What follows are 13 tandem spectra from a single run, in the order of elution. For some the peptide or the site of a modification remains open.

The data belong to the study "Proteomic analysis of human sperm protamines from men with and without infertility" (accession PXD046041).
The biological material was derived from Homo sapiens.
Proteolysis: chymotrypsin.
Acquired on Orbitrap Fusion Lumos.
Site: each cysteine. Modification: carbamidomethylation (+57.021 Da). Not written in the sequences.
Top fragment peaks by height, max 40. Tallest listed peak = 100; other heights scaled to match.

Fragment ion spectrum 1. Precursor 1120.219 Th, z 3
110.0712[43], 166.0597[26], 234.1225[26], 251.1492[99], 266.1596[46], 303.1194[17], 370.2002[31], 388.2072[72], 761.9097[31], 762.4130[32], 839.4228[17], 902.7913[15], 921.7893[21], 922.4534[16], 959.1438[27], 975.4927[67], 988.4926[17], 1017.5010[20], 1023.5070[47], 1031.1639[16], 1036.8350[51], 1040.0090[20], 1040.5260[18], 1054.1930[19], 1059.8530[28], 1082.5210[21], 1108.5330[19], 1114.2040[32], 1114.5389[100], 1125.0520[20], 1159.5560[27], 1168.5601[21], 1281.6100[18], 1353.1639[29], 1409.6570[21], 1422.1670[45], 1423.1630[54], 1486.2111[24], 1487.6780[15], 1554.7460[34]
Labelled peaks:
110.0712 immonium H
251.1492 b2
266.1596 int(HK)
370.2002 b3-H2O
388.2072 b3
761.9097 b14^2+
762.4130 b14^2+ isotope
839.4228 y8
975.4927 b18^2+
1023.5070 y10
1036.8350 y30^3+
1082.5210 y31^3+
1114.2040 prec-H2O^3+
1114.5389 prec-NH3^3+
1125.0520 b21^2+
1159.5560 b22-H2O^2+
1168.5601 b22^2+
1281.6100 y13
1353.1639 b26^2+
1409.6570 y14
1422.1670 y28^2+
1486.2111 y29^2+
1554.7460 y30^2+
Leading candidate: IHHKGGKAHRGTQNPSQDQGNSPSGKGISSQY [probable, 90%]
Cleavages seen: 11 of 31
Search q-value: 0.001
Organism: Homo sapiens

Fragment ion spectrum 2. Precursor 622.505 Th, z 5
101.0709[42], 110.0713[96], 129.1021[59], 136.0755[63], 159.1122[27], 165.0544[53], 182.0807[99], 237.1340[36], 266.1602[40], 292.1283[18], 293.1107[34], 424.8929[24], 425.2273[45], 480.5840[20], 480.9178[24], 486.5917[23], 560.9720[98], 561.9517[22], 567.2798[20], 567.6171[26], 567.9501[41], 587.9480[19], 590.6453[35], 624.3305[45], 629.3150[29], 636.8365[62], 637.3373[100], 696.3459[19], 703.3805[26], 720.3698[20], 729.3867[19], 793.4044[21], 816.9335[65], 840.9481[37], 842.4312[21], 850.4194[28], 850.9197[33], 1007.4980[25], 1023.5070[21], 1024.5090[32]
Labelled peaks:
101.0709 immonium Q
110.0713 immonium H
136.0755 immonium Y
182.0807 y1
266.1602 b2
292.1283 y2-H2O
293.1107 y2-NH3
424.8929 b12^3+
567.2798 b16^3+
567.6171 b16^3+ isotope
567.9501 b16^3+ 2nd isotope
636.8365 b12^2+
720.3698 b14-NH3^2+
850.4194 b16^2+
850.9197 b16^2+ isotope
1023.5070 y10
Leading candidate: HKGGKAHRGTQNPSQDQGNSPSGKGISSQY [uncertain, 60%]

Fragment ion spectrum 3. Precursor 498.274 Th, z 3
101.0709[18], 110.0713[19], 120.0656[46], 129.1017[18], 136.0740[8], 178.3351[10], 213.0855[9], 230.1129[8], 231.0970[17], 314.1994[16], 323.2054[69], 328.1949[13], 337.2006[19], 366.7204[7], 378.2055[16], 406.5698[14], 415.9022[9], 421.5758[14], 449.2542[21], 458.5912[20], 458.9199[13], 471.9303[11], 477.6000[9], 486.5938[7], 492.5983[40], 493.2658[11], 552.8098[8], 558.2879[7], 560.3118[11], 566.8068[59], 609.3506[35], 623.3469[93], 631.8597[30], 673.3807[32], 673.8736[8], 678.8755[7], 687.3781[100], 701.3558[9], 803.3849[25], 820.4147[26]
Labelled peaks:
101.0709 immonium Q
120.0656 y1
230.1129 y2-H2O
231.0970 y2-NH3
328.1949 b6-H2O^2+
337.2006 b6^2+
492.5983 prec-NH3^3+
558.2879 b10-NH3^2+
560.3118 b5
566.8068 b10^2+
623.3469 b11^2+
687.3781 b12^2+
803.3849 y7-NH3
820.4147 y7
Leading candidate: SKRSTISSREIQT [probable, 90%]
Cleavages seen: 5 of 12
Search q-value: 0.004
Organism: Homo sapiens

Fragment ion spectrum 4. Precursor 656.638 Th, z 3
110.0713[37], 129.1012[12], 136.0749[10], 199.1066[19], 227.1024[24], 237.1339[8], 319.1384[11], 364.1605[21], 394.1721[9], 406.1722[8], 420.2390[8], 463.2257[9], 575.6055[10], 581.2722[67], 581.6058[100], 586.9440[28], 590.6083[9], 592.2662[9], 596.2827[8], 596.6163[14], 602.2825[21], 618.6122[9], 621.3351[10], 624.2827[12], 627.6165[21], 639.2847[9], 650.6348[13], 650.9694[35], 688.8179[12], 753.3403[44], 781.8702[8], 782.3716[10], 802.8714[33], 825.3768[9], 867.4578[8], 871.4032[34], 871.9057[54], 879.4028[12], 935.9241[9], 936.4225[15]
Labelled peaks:
110.0713 immonium H
136.0749 immonium Y
199.1066 a2
227.1024 b2
237.1339 int(HV)
319.1384 y2
364.1605 b3
406.1722 y3
463.2257 b4
581.2722 y14^3+
581.6058 y14^3+ isotope
592.2662 b5
624.2827 y15^3+
639.2847 y10^2+
650.6348 prec-H2O^3+
650.9694 prec-NH3^3+
688.8179 y11^2+
753.3403 y12^2+
781.8702 b13^2+
782.3716 b13^2+ isotope
802.8714 y13^2+
825.3768 b14^2+
871.4032 y14^2+
871.9057 y14^2+ isotope
935.9241 y15^2+
936.4225 y15^2+ isotope
Leading candidate: PEHVEVYERTHGQSHY [secure, 99%]
Cleavages seen: 8 of 15
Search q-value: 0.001
Organism: Homo sapiens

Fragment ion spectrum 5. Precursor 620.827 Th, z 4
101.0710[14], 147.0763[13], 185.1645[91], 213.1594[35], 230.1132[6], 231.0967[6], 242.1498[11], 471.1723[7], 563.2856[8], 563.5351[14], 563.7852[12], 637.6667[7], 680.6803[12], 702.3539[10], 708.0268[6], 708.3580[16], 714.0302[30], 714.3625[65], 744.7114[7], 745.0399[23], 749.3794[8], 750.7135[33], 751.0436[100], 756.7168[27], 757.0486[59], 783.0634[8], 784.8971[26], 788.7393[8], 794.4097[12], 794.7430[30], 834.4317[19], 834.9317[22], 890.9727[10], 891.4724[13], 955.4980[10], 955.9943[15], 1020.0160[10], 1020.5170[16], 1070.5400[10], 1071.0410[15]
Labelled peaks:
101.0710 immonium Q
147.0763 y1
185.1645 a2
213.1594 b2
230.1132 int(QT)
231.0967 int(TE)
242.1498 int(LQ)
714.0302 y18^3+
714.3625 y18^3+ isotope
749.3794 y12^2+
756.7168 y19^3+
757.0486 y19^3+ isotope
784.8971 y13^2+
794.4097 y20^3+
794.7430 y20^3+ isotope
834.4317 y14^2+
834.9317 y14^2+ isotope
890.9727 y15^2+
891.4724 y15^2+ isotope
955.4980 y16^2+
955.9943 y16^2+ isotope
1020.0160 y17^2+
1020.5170 y17^2+ isotope
1070.5400 y18^2+
1071.0410 y18^2+ isotope
Leading candidate: VLQTEELVANKQQRETKNSHQ [secure, 99%]
Cleavages seen: 10 of 20
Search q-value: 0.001
Organism: Homo sapiens

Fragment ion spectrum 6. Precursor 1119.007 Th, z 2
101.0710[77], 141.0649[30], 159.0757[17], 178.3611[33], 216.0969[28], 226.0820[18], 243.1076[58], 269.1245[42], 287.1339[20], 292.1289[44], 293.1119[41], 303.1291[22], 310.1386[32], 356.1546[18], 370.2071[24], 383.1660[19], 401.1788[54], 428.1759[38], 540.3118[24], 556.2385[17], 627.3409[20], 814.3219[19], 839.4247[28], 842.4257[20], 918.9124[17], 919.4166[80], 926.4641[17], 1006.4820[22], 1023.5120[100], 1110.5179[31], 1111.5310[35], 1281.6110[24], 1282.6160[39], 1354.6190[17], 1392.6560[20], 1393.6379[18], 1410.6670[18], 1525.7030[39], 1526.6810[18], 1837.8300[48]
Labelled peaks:
101.0710 immonium Q
141.0649 b2-H2O
159.0757 b2
269.1245 b3-H2O
287.1339 b3
292.1289 y2-H2O
293.1119 y2-NH3
303.1291 int(SSQ)
310.1386 y2
356.1546 int(GNSP)
370.2071 int(PSGK)
383.1660 b4-H2O
401.1788 b4
428.1759 int(PSQD)
540.3118 int(PSGKGI)
556.2385 int(PSQDQ)
839.4247 y8
918.9124 y18^2+
926.4641 y9
1006.4820 y10-NH3
1023.5120 y10
1281.6110 y13
1392.6560 y14-NH3
Leading candidate: GTQNPSQDQGNSPSGKGISSQY [probable, 90%]
Cleavages seen: 8 of 21
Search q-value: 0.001
Organism: Homo sapiens

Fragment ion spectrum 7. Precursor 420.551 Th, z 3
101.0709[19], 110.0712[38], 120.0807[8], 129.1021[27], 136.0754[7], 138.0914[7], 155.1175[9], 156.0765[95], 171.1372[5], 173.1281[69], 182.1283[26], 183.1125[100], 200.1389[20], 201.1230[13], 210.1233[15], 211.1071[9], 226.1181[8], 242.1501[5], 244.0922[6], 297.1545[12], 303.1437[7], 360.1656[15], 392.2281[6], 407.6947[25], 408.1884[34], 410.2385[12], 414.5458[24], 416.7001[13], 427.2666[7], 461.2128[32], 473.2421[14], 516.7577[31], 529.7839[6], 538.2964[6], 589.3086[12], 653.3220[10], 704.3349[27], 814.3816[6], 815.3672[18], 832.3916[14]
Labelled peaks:
101.0709 a1
110.0712 immonium H
120.0807 immonium F
156.0765 y1
173.1281 int(SL-CO)
183.1125 int(SL-H2O)
200.1389 a2
201.1230 int(SL)
210.1233 b2-H2O
211.1071 b2-NH3
242.1501 int(LQ)
244.0922 int(QD)
297.1545 b3-H2O
303.1437 y2
360.1656 y3
407.6947 y7-H2O^2+
408.1884 y7-NH3^2+
410.2385 b4-H2O
414.5458 prec-H2O^3+
416.7001 y7^2+
461.2128 y4
473.2421 y8^2+
516.7577 y9^2+
538.2964 b5-H2O
589.3086 y5
653.3220 b6-H2O
704.3349 y6
814.3816 y7-H2O
815.3672 y7-NH3
832.3916 y7
Leading candidate: QVSLQDKTGFH [secure, 99%]
Cleavages seen: 9 of 10
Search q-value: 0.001

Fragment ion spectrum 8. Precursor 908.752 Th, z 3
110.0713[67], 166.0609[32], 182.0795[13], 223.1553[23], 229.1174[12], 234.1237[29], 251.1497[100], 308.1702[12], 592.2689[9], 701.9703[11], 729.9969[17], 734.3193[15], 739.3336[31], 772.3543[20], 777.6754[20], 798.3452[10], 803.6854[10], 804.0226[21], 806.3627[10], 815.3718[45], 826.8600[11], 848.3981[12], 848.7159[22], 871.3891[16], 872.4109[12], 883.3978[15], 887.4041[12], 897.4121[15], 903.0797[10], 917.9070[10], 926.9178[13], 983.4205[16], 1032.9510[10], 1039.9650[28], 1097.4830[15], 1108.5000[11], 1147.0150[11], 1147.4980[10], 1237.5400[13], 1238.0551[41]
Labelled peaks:
110.0713 immonium H
182.0795 y1
223.1553 a2
229.1174 int(VE)
251.1497 b2
308.1702 b3
592.2689 int(PEHVE)
734.3193 b13^2+
798.3452 b14^2+
806.3627 y21^3+
826.8600 b15^2+
872.4109 y7
883.3978 b16^2+
887.4041 b8
903.0797 prec-NH3^3+
917.9070 b17-H2O^2+
926.9178 b17^2+
1039.9650 b19^2+
1108.5000 b20^2+
1237.5400 y22^2+
Leading candidate: LHGQEQGHHGQEEQGLSPEHVEVY [probable, 90%]
Cleavages seen: 11 of 23
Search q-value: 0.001
Organism: Homo sapiens

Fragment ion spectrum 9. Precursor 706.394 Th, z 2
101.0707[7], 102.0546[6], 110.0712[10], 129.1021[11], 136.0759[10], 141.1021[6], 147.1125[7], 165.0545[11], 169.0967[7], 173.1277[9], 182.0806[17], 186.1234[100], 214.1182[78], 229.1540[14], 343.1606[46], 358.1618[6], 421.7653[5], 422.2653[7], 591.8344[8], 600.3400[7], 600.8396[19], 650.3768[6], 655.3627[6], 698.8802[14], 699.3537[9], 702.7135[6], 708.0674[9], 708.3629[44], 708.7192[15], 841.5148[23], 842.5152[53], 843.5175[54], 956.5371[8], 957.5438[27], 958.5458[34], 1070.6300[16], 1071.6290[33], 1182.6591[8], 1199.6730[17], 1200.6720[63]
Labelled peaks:
101.0707 immonium Q
102.0546 immonium E
129.1021 y1-H2O
147.1125 y1
186.1234 a2
214.1182 b2
229.1540 y2-NH3
343.1606 b3
358.1618 int(EID)
841.5148 y7
956.5371 y8
Leading candidate: NVEIDPEIQKVK [probable, 85%]
Cleavages seen: 5 of 11
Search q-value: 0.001
Organism: Homo sapiens

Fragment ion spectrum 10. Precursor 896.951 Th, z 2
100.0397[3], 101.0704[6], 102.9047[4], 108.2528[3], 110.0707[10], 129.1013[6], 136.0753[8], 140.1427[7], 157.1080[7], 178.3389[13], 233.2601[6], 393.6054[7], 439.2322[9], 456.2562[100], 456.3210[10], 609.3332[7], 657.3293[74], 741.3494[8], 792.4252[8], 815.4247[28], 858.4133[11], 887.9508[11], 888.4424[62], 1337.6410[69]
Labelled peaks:
101.0704 immonium Q
136.0753 immonium Y
439.2322 b4-NH3
456.2562 b4
609.3332 b6-NH3
657.3293 b12^2+
741.3494 b14-NH3^2+
887.9508 prec-H2O^2+
888.4424 prec-NH3^2+
1337.6410 y12
Leading candidate: RAIDGINQRSSDANLY [uncertain, 60%]

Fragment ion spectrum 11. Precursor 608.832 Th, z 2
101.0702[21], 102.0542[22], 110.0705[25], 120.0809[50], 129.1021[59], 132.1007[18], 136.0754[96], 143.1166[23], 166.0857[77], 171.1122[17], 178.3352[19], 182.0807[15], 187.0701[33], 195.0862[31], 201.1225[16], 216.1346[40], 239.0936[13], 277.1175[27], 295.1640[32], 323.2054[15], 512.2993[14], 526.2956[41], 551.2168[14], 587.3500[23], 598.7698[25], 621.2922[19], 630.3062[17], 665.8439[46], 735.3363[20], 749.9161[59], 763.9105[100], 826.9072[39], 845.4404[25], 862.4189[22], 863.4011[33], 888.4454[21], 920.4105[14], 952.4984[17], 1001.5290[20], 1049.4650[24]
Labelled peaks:
102.0542 immonium E
120.0809 immonium F
166.0857 y1
216.1346 b2
323.2054 int(PPK)
526.2956 b10^2+
587.3500 y5
630.3062 b6
888.4454 y8
952.4984 b9
1001.5290 y9
Leading candidate: SKIGDEPPKVF [secure, 99%]
Cleavages seen: 5 of 10
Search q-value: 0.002
Organism: Homo sapiens

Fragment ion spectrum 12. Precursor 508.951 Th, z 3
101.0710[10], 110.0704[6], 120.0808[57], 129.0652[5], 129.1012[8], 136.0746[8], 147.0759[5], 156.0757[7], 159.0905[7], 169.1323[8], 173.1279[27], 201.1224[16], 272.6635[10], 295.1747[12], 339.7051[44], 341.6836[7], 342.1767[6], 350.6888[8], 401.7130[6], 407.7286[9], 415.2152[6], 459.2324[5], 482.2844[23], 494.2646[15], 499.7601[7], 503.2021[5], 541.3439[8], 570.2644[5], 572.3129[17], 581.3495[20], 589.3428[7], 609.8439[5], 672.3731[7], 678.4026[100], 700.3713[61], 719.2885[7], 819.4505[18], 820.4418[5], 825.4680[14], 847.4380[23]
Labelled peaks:
101.0710 immonium Q
110.0704 immonium H
120.0808 immonium F
129.0652 int(AG)
147.0759 a2
156.0757 y1
339.7051 y6^2+
341.6836 b7-H2O^2+
342.1767 b7-NH3^2+
350.6888 b7^2+
415.2152 b8-H2O^2+
459.2324 b5
482.2844 y4
572.3129 b6
581.3495 y5
672.3731 a7
678.4026 y6
700.3713 b7
825.4680 y7
847.4380 b8
Leading candidate: SSRAGLQFPVGRIH [probable, 90%]
Cleavages seen: 7 of 13

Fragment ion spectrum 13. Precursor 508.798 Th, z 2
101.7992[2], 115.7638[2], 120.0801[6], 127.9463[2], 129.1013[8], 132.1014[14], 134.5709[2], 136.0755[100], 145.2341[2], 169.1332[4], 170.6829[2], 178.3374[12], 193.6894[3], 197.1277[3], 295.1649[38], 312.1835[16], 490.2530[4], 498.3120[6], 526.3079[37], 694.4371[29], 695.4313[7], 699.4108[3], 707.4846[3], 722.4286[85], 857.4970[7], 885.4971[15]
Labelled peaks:
132.1014 y1
136.0755 immonium Y
169.1332 int(PV-CO)
197.1277 int(PV)
295.1649 y2
312.1835 b7^2+
498.3120 a6
526.3079 b6
694.4371 a8
722.4286 b8
857.4970 a9
885.4971 b9
Leading candidate: RIGAGAPVYL [probable, 90%]
Cleavages seen: 4 of 9
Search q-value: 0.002
Organism: Homo sapiens